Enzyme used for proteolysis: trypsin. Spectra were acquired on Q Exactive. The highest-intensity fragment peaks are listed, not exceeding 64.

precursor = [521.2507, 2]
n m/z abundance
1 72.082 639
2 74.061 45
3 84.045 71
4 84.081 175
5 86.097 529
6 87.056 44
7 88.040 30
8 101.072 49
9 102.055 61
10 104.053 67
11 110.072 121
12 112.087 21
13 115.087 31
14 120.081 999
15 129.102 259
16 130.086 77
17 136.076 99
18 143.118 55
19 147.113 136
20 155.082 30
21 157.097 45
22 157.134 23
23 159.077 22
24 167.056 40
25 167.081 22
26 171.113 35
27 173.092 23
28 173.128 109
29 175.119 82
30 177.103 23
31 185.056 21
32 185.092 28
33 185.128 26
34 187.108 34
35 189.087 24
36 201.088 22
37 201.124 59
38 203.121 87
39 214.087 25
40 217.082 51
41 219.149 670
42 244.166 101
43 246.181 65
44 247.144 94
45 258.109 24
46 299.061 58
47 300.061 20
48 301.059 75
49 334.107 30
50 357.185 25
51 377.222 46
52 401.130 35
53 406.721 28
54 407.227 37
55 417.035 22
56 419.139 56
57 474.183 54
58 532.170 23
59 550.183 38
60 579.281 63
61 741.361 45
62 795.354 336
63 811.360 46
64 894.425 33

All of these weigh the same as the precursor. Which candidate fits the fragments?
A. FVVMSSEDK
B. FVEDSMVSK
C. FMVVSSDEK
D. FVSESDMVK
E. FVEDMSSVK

D
Tally of matched b and y ions: 4 for A, 4 for B, 2 for C, 7 for D and 5 for E.

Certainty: 0.99
Labelled peaks: immonium V 72.082; immonium E-H2O 84.045; immonium K-NH3 84.081; immonium D 88.040; immonium E 102.055; immonium M 104.053; immonium F 120.081; y1-H2O 129.102; y1-NH3 130.086; y1 147.113; internal-VS 187.108; internal-SE-CO 189.087; internal-SE 217.082; a2 219.149; y2 246.181; b2 247.144; internal-SDM 334.107; y3 377.222; internal-SESD 419.139; y5 579.281; y7 795.354; y8 894.425